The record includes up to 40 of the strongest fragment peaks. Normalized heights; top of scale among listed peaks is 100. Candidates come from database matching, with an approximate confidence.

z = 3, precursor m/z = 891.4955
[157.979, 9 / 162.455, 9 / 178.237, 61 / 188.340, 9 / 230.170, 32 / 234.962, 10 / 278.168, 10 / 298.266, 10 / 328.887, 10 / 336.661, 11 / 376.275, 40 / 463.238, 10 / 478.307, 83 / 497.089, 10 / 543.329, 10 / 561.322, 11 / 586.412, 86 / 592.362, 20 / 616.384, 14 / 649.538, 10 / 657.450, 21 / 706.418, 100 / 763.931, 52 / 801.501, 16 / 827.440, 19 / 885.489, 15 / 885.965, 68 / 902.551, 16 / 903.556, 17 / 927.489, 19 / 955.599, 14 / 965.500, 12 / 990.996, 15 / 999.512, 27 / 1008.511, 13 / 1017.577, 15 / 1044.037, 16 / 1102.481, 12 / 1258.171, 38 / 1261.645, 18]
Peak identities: 376.28 [y1], 586.41 [y3], 657.45 [y4], 801.50 [y6], 902.55 [y7], 1017.58 [y8], 1261.65 [y10], 955.60 [b4], 478.31 [b4^2+], 592.36 [b6^2+], 706.42 [b8^2+], 763.93 [b9^2+], 885.97 [b11^2+], 1008.51 [b14^2+], 1044.04 [b15^2+], 927.49 [b12-H2O^2+], 999.51 [b14-H2O^2+], 885.49 [p-H2O^3+], 230.17 [cleaved tag], 903.56 [y7 13C]
Candidate peptides:
#1 (tmt)-RK(tmt)PDEVLDDEDTGSAPLK(tmt), probability 0.99
Molecular formula: C107[13C]12H197N26[15N]3O39
Calculated mass: 2671.4637 Da
Precursor mass error: +0.4 ppm
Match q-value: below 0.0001

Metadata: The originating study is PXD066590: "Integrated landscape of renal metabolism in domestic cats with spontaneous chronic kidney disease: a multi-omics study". Origin (species): Felis catus. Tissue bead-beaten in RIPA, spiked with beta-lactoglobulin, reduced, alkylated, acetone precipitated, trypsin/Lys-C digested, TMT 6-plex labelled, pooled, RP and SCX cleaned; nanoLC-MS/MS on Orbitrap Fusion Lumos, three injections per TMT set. Experimental condition: material: kidney cortex. Digested with trypsin. The mass spectrometer used for acquisition was Orbitrap Fusion Lumos.